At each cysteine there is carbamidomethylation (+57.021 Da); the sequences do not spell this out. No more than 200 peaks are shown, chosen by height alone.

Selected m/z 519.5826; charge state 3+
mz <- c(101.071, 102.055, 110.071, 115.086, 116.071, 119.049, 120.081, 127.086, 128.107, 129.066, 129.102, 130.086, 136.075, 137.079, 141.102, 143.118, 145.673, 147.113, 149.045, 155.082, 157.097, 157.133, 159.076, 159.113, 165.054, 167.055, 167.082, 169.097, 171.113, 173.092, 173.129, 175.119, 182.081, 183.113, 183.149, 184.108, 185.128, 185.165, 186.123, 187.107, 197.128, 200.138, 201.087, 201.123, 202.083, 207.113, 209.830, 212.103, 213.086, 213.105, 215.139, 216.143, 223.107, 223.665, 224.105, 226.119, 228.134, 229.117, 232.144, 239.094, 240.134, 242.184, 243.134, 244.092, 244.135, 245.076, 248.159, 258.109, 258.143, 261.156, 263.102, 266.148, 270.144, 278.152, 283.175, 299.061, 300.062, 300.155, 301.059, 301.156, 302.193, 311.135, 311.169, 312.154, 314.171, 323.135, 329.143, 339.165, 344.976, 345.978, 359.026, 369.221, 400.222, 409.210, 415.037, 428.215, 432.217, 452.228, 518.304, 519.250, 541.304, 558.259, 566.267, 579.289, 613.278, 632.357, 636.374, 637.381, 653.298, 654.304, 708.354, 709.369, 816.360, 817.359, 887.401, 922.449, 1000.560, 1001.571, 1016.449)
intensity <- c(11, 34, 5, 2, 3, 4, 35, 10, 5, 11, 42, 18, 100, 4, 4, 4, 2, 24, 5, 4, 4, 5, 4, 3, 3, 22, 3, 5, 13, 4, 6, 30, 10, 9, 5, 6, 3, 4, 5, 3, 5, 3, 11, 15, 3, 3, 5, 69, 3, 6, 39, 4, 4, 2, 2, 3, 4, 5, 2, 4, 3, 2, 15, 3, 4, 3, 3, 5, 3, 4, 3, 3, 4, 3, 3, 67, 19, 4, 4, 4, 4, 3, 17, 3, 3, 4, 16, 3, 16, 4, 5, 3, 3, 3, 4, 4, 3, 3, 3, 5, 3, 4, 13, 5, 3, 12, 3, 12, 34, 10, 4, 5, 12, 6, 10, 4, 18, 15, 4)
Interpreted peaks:
175.119	y1 +R
452.228	y3 +NY
566.267	y4 +N
653.298	y5 +S
816.360	y6 +Y
887.401	y7 +A
1016.449	y8 +E
157.097	b2 +VG
228.134	b3 +A
428.215	b5 +EA
541.304	b6 +I
339.165	b4-H2O
129.102	a2
200.138	a3
400.222	a5
258.109	int. GAE
314.171	int. EAI
329.143	int. GAEA
102.055	immonium E
136.075	immonium Y
137.079	immonium Y 13C
654.304	y5 13C
817.359	y6 13C
Best candidate: VGAEAIEAYSNNYR (99%)
Modified residues: none | Formula: C67H101N19O24 | Calculated monoisotopic mass: 1555.7267 Da | Mass error: -0.5 ppm | Explained intensity: 32% | Cleavages seen: 10 of 13 | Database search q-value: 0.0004 | Observed mass: 1555.726 Da

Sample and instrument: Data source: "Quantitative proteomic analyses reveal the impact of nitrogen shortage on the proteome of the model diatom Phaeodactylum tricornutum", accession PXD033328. The sample derives from Phaeodactylum tricornutum. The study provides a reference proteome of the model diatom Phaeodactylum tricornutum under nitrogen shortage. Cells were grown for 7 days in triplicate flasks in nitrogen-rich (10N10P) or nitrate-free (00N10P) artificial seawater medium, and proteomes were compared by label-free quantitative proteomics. Experimental condition: strain: Pt1 CCMP2561; material: cells; time: 7 days. Proteins were digested with trypsin. Instrument: Q Exactive HF (fragmentation by HCD).